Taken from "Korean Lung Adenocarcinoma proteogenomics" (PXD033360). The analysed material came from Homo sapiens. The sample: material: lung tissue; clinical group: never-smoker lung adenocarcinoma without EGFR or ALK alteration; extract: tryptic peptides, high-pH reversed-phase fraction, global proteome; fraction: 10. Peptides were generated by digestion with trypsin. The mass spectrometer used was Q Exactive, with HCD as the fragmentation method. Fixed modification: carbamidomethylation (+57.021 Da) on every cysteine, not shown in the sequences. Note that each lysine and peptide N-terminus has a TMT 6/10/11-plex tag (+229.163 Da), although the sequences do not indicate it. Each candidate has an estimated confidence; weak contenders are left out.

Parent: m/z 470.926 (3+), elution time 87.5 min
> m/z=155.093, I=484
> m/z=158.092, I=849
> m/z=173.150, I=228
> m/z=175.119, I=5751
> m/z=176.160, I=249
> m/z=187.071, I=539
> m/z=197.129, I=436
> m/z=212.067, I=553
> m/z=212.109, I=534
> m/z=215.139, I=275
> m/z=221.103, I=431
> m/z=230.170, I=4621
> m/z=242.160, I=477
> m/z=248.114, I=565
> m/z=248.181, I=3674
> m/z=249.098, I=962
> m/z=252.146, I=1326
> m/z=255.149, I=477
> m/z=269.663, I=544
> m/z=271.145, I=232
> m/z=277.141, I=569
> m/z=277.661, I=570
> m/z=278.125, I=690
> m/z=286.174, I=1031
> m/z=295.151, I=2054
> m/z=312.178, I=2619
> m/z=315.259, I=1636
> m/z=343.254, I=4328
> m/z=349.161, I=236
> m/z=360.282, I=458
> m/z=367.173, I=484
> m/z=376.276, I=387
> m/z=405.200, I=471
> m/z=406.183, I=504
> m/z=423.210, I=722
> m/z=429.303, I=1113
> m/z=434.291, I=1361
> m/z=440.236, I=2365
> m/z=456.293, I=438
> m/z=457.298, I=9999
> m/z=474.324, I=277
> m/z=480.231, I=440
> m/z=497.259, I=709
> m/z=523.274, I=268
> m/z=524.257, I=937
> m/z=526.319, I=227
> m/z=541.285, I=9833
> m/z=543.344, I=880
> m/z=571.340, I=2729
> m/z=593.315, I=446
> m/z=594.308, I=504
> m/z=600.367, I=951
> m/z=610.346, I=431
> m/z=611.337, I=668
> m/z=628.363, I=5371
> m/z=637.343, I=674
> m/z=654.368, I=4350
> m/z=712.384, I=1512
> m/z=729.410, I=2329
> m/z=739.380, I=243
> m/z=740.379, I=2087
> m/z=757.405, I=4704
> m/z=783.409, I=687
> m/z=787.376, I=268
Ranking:
- LNNGEITQHR - 99%
Mods: only the fixed ones | Chemical formula: C56[13C]4H100N19[15N]O19 | Matched intensity: 78% | Backbone bonds with an ion: 9 of 9 | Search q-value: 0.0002 | Source protein: C4b-binding protein alpha chain (C4BPA, P04003) | Species: Homo sapiens | Order not fixed by the main ion series: none
Peaks accounted for:
m/z 158.092: y1-NH3
m/z 175.119: y1
m/z 187.071: internal-GE
m/z 197.129: internal-IT-H2O
m/z 212.109: y3-NH3(2+)
m/z 215.139: internal-IT
m/z 230.170: cleaved tag
m/z 271.145: y4(2+)
m/z 295.151: y2-NH3
m/z 312.178: y2
m/z 315.259: a1
m/z 343.254: b1
m/z 349.161: internal-TQH-H2O
m/z 367.173: internal-TQH
m/z 423.210: y3-NH3
m/z 429.303: a2
m/z 440.236: y3
m/z 457.298: b2
m/z 523.274: y4-H2O
m/z 524.257: y4-NH3
m/z 541.285: y4
m/z 543.344: a3
m/z 571.340: b3
m/z 600.367: a4
m/z 610.346: b4-H2O
m/z 611.337: b4-NH3
m/z 628.363: b4
m/z 637.343: y5-NH3
m/z 654.368: y5
m/z 729.410: a5
m/z 740.379: b5-NH3
m/z 757.405: b5
m/z 783.409: y6